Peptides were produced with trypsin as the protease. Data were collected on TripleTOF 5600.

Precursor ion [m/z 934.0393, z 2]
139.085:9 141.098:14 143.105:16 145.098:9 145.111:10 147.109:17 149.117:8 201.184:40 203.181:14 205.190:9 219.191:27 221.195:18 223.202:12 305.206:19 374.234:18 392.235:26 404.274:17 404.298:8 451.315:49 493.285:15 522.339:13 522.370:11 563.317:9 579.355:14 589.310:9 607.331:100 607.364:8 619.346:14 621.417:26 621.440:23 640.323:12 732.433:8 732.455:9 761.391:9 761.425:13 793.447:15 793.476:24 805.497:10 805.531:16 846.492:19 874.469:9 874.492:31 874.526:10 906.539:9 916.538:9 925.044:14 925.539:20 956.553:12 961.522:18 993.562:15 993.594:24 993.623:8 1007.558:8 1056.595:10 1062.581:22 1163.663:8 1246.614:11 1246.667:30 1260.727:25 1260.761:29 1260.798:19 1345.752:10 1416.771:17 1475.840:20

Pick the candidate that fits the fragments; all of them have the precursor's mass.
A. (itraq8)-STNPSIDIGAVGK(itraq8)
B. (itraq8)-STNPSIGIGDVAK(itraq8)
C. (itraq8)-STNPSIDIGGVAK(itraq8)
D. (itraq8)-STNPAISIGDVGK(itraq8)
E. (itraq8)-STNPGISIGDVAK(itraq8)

Answer: E
Number of matched b and y ions: 6 for A, 12 for B, 9 for C, 6 for D and 14 for E.

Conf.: secure
Fragment annotation:
  607.331 b3
  451.315 y1
  874.492 b6
  1246.667 b10
  1260.761 y10
  621.417 y3
  993.594 y7
  793.476 y5
  925.539 p-NH3 2+
  1475.840 y12
  961.522 b7
  1416.771 b12
  493.285 b2
  925.044 p-H2O 2+
  1345.752 b11
  1056.595 b8-H2O
  906.539 y6